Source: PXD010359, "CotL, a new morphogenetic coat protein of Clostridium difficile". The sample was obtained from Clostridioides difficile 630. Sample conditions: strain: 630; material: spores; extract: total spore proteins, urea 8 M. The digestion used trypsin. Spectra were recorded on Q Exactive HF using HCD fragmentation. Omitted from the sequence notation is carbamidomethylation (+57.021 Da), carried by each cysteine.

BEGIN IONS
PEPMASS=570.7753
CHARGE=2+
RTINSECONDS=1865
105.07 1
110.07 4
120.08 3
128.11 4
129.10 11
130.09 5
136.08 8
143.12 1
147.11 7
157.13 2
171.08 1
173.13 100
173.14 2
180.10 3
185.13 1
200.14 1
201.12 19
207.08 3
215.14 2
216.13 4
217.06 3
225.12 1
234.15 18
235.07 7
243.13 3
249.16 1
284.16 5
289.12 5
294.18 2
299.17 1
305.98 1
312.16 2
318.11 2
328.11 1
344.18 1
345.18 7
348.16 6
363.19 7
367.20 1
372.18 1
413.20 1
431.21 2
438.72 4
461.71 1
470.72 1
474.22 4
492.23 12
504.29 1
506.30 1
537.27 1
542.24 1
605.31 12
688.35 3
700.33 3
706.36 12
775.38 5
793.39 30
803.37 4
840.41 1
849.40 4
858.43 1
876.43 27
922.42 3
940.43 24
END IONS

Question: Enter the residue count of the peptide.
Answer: 10 residues long.

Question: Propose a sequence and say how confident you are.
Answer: SIM[Oxidation]STLEESK [confident, 99%]

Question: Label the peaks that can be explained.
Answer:
* 147.11 = y1
* 234.15 = y2
* 363.19 = y3
* 492.23 = y4
* 605.31 = y5
* 706.36 = y6
* 793.39 = y7
* 940.43 = y8
* 470.72 = y8²⁺
* 201.12 = b2
* 348.16 = b3
* 129.10 = y1-H2O
* 130.09 = y1-NH3
* 216.13 = y2-H2O
* 345.18 = y3-H2O
* 474.22 = y4-H2O
* 688.35 = y6-H2O
* 775.38 = y7-H2O
* 876.43 = y8-CH4SO
* 922.42 = y8-H2O
* 438.72 = y8-CH4SO²⁺
* 461.71 = y8-H2O²⁺
* 284.16 = b3-CH4SO
* 173.13 = a2
* 207.08 = M[Oxidation]S-CO internal
* 215.14 = TL internal
* 217.06 = M[Oxidation]S-H2O internal
* 225.12 = LE-H2O internal
* 235.07 = M[Oxidation]S internal
* 243.13 = LE internal
* 344.18 = TLE internal
* 372.18 = LEE internal

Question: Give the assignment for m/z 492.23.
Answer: At m/z 492.23: y4, corresponding to the last 4 residues (EESK), charge 1+.

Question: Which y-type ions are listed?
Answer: y1, y2, y3, y4, y5, y6, y7 and y8.

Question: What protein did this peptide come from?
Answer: Ribosome-binding ATPase YchF (ychF, Q182Z7), residues 164 to 173.

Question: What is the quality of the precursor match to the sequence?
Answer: The calculated m/z is 570.7763, so the error is -1.7 ppm.